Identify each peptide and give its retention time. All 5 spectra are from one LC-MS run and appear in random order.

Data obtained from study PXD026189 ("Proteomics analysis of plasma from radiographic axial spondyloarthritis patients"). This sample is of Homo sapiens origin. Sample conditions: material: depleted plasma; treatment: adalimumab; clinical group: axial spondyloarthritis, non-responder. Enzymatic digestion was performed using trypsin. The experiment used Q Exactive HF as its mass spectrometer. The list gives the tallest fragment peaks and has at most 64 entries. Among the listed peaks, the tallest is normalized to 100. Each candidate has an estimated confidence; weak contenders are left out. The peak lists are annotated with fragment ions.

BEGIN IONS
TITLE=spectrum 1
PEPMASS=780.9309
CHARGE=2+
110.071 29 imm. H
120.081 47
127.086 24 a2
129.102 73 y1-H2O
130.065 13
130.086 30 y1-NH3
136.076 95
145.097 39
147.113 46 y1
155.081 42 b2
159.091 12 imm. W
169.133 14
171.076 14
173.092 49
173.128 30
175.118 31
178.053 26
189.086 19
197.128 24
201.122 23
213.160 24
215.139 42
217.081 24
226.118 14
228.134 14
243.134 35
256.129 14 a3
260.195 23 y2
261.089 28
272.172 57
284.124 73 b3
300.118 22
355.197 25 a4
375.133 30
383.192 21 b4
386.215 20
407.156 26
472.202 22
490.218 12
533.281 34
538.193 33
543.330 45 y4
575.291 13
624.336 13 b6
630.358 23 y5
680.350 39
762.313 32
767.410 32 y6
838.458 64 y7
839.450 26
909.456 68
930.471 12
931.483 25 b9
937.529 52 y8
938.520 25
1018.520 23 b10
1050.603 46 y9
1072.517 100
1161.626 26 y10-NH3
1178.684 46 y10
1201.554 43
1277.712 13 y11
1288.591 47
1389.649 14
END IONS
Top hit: GPEVQLVAHSPWLK
Confidence: 0.99
Probably co-isolated: TATSEYQTFFNPR, charge 2, m/z 781.37; its peaks: b2 173.092, y1 175.118, y2 272.172, y3 386.215, y4 533.281, y5 680.350, y7 909.456, y8 1072.517, y9 1201.554, y10 1288.591, y11 1389.649
Elution time: 60.7 minutes

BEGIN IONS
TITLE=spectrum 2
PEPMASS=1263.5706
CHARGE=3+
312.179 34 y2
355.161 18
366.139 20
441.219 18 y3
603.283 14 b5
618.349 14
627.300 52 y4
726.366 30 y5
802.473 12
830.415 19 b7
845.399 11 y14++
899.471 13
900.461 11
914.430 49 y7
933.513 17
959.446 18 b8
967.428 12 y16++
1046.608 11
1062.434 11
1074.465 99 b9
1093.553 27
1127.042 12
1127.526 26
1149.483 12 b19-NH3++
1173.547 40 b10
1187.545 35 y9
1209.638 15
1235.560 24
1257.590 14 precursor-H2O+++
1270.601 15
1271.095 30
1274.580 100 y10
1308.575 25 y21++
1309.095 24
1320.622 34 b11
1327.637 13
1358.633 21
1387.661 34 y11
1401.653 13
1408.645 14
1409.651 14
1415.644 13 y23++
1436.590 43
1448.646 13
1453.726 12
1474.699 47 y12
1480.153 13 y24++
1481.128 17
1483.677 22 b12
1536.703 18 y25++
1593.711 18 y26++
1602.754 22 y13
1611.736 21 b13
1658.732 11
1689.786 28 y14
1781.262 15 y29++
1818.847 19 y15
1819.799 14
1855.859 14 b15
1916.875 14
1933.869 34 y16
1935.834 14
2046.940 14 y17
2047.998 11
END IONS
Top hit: VKDMENLEDVFYQMIDESQSLSLC[Carbamidomethyl]GMVWEHR
Confidence: 0.99
Elution time: 89.9 minutes

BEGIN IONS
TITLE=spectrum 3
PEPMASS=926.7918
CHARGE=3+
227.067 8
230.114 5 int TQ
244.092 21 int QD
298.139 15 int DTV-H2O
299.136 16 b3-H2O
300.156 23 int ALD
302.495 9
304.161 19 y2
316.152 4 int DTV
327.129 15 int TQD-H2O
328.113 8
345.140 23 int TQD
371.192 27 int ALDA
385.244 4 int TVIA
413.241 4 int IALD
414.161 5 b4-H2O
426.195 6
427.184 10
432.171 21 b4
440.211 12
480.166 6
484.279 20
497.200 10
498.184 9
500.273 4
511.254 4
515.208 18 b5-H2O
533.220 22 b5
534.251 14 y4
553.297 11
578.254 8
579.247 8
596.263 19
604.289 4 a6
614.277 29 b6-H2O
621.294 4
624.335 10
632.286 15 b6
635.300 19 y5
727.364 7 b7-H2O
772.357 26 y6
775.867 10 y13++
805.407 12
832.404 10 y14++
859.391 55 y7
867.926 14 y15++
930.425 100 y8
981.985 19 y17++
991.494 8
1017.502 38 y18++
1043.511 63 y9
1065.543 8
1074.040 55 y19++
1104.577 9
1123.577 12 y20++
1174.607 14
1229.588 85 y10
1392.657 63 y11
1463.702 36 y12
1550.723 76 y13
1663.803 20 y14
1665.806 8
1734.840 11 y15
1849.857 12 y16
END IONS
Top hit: STQDTVIALDALSAYWIASHTTEER
Confidence: 0.99
Elution time: 86.2 minutes

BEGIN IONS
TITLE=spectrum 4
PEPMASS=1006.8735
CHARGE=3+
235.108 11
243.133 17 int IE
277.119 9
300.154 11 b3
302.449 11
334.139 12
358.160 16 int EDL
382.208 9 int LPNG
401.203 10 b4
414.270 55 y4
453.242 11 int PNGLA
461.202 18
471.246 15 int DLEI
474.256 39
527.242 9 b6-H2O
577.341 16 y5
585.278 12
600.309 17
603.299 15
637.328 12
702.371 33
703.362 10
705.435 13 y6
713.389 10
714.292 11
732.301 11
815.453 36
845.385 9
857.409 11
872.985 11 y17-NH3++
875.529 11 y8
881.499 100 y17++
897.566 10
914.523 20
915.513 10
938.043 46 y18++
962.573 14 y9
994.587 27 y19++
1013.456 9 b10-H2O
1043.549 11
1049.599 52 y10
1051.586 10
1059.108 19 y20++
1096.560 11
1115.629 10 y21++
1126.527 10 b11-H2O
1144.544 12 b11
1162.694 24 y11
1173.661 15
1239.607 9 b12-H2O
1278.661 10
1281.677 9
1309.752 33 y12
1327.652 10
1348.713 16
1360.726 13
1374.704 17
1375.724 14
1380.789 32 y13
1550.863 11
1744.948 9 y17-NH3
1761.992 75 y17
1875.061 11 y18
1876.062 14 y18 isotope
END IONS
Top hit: GIETGSEDLEILPNGLAFISSGLKYPGIK
Confidence: 0.99
Elution time: 86.3 minutes

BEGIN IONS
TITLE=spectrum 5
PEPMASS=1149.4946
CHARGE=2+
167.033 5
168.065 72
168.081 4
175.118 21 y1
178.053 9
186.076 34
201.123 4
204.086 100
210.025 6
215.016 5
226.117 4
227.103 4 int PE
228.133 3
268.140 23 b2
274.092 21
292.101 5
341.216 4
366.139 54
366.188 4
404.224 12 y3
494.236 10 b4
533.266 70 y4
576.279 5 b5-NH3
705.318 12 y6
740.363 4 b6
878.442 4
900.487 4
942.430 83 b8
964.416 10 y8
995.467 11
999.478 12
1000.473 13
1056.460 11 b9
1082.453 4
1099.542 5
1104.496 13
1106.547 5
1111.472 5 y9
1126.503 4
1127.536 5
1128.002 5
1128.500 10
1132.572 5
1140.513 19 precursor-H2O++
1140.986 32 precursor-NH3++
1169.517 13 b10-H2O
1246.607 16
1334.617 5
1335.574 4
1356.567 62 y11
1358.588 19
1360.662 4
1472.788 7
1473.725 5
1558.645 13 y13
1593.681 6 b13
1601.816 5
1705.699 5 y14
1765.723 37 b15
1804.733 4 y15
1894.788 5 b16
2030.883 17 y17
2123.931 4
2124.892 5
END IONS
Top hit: [Gln->pyro-Glu]-QRPEVFSDNMFC[Carbamidomethyl]VGDETQR
Confidence: 0.99
Elution time: 77.2 minutes